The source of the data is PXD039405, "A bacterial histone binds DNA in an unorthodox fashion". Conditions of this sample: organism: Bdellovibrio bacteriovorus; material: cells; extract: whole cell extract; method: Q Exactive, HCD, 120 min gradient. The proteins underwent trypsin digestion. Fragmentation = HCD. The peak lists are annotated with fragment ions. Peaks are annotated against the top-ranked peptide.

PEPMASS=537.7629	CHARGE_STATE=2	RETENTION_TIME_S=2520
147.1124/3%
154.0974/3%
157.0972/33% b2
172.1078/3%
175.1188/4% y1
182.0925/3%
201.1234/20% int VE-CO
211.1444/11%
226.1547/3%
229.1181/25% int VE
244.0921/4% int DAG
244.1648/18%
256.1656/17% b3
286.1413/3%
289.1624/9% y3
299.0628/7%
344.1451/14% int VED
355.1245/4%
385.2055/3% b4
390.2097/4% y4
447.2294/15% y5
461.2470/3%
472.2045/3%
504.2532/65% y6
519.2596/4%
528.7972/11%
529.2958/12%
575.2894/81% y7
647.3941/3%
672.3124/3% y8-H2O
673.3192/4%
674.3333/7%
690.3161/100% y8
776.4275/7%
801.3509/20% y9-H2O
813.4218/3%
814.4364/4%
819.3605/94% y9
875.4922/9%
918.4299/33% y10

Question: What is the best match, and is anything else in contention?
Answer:
- GVVEDAGGTGGR, 99%

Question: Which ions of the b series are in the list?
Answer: b2, b3 and b4.

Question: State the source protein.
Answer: Penicillin-binding protein 1A (B9G79_17495, A0A1Z3NCN7, Bdellovibrio bacteriovorus), residues 749 to 760; number of other genes with the same peptide: 2.